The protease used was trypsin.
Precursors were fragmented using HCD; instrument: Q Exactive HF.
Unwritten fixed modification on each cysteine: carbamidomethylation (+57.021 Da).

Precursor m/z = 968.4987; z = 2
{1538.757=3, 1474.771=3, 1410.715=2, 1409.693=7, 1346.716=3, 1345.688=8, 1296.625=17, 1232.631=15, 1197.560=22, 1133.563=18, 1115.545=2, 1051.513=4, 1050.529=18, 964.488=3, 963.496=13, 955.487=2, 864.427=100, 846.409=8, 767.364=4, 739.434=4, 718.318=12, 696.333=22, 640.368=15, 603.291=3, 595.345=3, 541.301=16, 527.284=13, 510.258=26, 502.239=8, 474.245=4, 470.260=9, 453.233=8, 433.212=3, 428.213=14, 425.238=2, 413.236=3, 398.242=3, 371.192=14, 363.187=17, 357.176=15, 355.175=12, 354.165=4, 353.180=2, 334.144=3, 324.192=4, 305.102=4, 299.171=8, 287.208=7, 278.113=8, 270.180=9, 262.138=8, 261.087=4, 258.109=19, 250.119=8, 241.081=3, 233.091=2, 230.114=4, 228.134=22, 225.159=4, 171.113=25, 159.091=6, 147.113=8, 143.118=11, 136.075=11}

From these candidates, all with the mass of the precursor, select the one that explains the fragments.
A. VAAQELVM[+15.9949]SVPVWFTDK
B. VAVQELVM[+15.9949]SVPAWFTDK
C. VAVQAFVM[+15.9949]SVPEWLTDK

Answer B: VAVQELVM[+15.9949]SVPAWFTDK. Compare the matched b and y ions: 6 for A, 19 for B and 7 for C.

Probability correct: 99%
Fragment ions:
m/z 143.12: a2
m/z 147.11: y1
m/z 159.09: imm. W
m/z 171.11: b2
m/z 228.13: VQ internal
m/z 230.11: QE-CO internal
m/z 258.11: QE internal
m/z 262.14: y2
m/z 270.18: b3
m/z 299.17: AVQ internal
m/z 334.14: VM[+15.9949]S internal
m/z 353.18: QEL-H2O internal
m/z 355.18: PAW internal
m/z 357.18: VQE internal
m/z 363.19: y3
m/z 371.19: QEL internal
m/z 398.24: b4
m/z 428.21: AVQE internal
m/z 433.21: VM[+15.9949]SV internal
m/z 470.26: VQEL internal
m/z 510.26: y4
m/z 527.28: b5
m/z 603.29: PAWFT internal
m/z 640.37: b6
m/z 696.33: y5
m/z 718.32: PAWFTD internal
m/z 739.43: b7
m/z 767.36: y6
m/z 846.41: y7-H2O
m/z 864.43: y7
m/z 955.49: b9-H2O
m/z 963.50: y8
m/z 1050.53: y9
m/z 1133.56: y10-CH4SO
m/z 1197.56: y10
m/z 1232.63: y11-CH4SO
m/z 1296.63: y11
m/z 1409.69: y12
m/z 1538.76: y13